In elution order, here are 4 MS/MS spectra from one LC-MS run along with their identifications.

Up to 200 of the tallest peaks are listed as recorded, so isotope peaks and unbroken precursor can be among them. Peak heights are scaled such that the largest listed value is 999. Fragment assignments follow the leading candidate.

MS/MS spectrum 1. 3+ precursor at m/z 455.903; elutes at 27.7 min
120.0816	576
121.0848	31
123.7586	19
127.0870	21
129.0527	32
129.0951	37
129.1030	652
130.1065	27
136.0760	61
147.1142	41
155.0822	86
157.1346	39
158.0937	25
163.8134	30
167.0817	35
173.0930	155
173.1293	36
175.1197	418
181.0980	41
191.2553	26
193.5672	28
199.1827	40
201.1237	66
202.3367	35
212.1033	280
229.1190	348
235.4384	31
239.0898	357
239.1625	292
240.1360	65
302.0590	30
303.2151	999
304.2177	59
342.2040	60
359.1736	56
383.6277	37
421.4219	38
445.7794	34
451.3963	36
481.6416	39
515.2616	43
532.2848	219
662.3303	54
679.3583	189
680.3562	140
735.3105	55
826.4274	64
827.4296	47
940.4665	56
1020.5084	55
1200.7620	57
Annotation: 120.0816 -> imm. F; 121.0848 -> imm. F isotope; 158.0937 -> y1-17; 173.0930 -> a2; 175.1197 -> y1; 212.1033 -> internal PN; 303.2151 -> y2; 304.2177 -> y2 isotope; 359.1736 -> internal PNF; 515.2616 -> y4-17; 532.2848 -> y4; 662.3303 -> y5-17; 679.3583 -> y5; 680.3562 -> y5 isotope; 735.3105 -> internal PNFFND; 826.4274 -> y6; 827.4296 -> y6 isotope; 940.4665 -> y7
Hits:
#1 AEKPNFFNDKR 0.99
Theoretical neutral mass: 1364.6837 Da
Source protein: 5'-nucleotidase domain-containing protein 3 (NT5DC3, Q86UY8)
Order taken from the database: A1-P4, N8-D9

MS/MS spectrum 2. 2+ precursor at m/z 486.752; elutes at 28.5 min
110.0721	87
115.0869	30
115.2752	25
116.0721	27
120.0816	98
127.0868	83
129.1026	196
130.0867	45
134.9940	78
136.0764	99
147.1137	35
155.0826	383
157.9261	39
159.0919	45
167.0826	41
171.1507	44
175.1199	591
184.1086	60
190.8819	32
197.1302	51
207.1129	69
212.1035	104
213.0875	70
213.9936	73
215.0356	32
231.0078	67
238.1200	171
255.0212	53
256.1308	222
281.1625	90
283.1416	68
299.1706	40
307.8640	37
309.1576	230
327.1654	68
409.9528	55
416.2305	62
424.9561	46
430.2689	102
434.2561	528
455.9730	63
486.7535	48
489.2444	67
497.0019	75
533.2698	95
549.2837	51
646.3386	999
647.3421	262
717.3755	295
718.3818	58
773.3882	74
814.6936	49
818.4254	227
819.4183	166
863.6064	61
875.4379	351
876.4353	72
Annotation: 127.0868 -> a2; 155.0826 -> b2; 175.1199 -> y1; 213.0875 -> internal PD; 238.1200 -> b3-18; 256.1308 -> b3; 299.1706 -> a4; 309.1576 -> b4-18; 327.1654 -> b4; 434.2561 -> y3; 486.7535 -> prec^2+; 549.2837 -> y4; 646.3386 -> y5; 647.3421 -> y5 isotope; 717.3755 -> y6; 718.3818 -> y6 isotope; 818.4254 -> y7; 875.4379 -> y8; 876.4353 -> y8 isotope
Hits:
#1 PGTAPDMKR 0.99
Theoretical neutral mass: 971.4859 Da
Source protein: 5'-nucleotidase domain-containing protein 3 (NT5DC3, Q86UY8)
Order taken from the database: M7-K8

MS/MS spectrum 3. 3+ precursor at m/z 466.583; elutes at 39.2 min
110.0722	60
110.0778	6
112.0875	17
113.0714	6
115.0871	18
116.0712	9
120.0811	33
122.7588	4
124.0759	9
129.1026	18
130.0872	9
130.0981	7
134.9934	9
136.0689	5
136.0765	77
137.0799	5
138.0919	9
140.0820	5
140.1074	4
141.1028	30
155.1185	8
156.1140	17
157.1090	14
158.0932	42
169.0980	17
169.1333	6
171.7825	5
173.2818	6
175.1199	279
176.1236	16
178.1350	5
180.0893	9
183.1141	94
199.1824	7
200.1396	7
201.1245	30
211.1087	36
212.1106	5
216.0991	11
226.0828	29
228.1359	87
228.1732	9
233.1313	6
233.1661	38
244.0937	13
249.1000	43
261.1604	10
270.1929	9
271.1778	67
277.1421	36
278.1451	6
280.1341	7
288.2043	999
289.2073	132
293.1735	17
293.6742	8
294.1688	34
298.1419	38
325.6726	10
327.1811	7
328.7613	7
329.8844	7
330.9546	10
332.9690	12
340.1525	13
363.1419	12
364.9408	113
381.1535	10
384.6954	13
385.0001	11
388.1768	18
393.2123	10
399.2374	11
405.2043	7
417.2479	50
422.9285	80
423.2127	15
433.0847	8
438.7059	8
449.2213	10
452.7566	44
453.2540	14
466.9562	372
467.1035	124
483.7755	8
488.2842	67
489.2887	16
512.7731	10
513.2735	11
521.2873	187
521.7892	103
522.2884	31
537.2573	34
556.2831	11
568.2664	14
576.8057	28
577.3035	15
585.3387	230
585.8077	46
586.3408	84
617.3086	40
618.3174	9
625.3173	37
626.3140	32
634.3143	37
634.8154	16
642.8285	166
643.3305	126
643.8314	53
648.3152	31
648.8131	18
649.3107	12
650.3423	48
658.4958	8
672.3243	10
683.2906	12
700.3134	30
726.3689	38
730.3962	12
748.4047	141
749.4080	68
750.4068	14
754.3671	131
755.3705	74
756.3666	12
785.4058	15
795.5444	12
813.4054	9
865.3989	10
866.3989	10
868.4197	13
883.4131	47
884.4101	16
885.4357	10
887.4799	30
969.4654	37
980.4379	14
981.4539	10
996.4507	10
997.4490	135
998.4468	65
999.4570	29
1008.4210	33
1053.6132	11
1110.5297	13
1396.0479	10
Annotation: 110.0722 -> imm. H; 112.0875 -> imm. R-17; 136.0765 -> imm. Y; 137.0799 -> imm. Y isotope; 141.1028 -> internal PA-28; 157.1090 -> y1-18; 158.0932 -> y1-17; 169.0980 -> internal PA; 175.1199 -> y1; 176.1236 -> y1 isotope; 200.1396 -> a2; 211.1087 -> b2-17; 212.1106 -> b2-17 isotope; 216.0991 -> internal NE-28; 226.0828 -> internal NE-18; 228.1359 -> b2; 244.0937 -> internal NE; 270.1929 -> y2-18; 271.1778 -> y2-17; 288.2043 -> y2; 289.2073 -> y2 isotope; 293.1735 -> y5^2+; 293.6742 -> y5^2+ isotope; 294.1688 -> internal HR; 298.1419 -> internal PAE; 325.6726 -> b5^2+; 340.1525 -> b3-17; 363.1419 -> internal NEH-18; 381.1535 -> internal NEH; 399.2374 -> y3-18; 405.2043 -> internal EHR-18; 417.2479 -> y3; 423.2127 -> internal EHR; 452.7566 -> y7^2+; 453.2540 -> y7^2+ isotope; 488.2842 -> y4; 489.2887 -> y4 isotope; 512.7731 -> y8-17^2+; 513.2735 -> y8-17^2+ isotope; 521.2873 -> y8^2+; 521.7892 -> y8^2+ isotope; 522.2884 -> y8^2+ 2nd isotope; 537.2573 -> internal NEHR; 576.8057 -> y9-18^2+; 577.3035 -> y9-18^2+ isotope; 585.3387 -> y5; 585.8077 -> y9^2+; 586.3408 -> y5 isotope; 634.3143 -> y10-17^2+; 634.8154 -> y10-17^2+ isotope; 642.8285 -> y10^2+; 643.3305 -> y10^2+ isotope; 643.8314 -> y10^2+ 2nd isotope; 650.3423 -> b5; 730.3962 -> y6-18; 748.4047 -> y6; 749.4080 -> y6 isotope; 750.4068 -> y6 2nd isotope; 785.4058 -> a6; 813.4054 -> b6; 887.4799 -> y7-17; 1110.5297 -> b9
Hits:
#1 INEHRYPAEIR 0.99
Theoretical neutral mass: 1396.7211 Da
Source protein: 5'-nucleotidase domain-containing protein 3 (NT5DC3, Q86UY8)
Order taken from the database: none

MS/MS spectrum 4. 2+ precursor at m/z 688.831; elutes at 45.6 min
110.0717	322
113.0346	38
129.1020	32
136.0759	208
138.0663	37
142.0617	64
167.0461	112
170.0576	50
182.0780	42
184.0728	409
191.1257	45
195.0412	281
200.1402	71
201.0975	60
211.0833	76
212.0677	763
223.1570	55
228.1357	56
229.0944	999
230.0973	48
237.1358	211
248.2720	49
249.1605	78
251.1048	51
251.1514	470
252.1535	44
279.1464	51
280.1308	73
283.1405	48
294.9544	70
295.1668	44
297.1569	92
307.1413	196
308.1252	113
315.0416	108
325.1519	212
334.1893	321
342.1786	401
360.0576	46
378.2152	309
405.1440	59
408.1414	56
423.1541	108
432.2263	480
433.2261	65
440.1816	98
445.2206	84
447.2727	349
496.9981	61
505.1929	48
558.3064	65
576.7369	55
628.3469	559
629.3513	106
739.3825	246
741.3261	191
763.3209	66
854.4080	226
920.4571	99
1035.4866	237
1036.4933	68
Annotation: 110.0717 -> imm. H; 136.0759 -> imm. Y; 200.1402 -> internal NI-28; 201.0975 -> a2; 211.0833 -> b2-18; 212.0677 -> b2-17; 223.1570 -> internal HL-28; 228.1357 -> internal NI; 229.0944 -> b2; 230.0973 -> b2 isotope; 237.1358 -> internal VH; 251.1514 -> internal HL; 252.1535 -> internal HL isotope; 295.1668 -> y2; 325.1519 -> b3-17; 334.1893 -> internal PVH; 342.1786 -> b3; 408.1414 -> internal DYE; 432.2263 -> y3; 433.2261 -> y3 isotope; 440.1816 -> b4-17; 447.2727 -> internal PVHL; 505.1929 -> internal DYEP; 628.3469 -> y5; 629.3513 -> y5 isotope; 739.3825 -> y6-18; 920.4571 -> y7; 1035.4866 -> y8; 1036.4933 -> y8 isotope
Hits:
#1 NNIDYEPVHLY 0.99
Theoretical neutral mass: 1375.6408 Da
Source protein: 5'-nucleotidase domain-containing protein 3 (NT5DC3, Q86UY8)
Order taken from the database: Y5-E6, P7-V8, L10-Y11

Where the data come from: The analysed material came from Homo sapiens. Spectra were acquired by HCD fragmentation.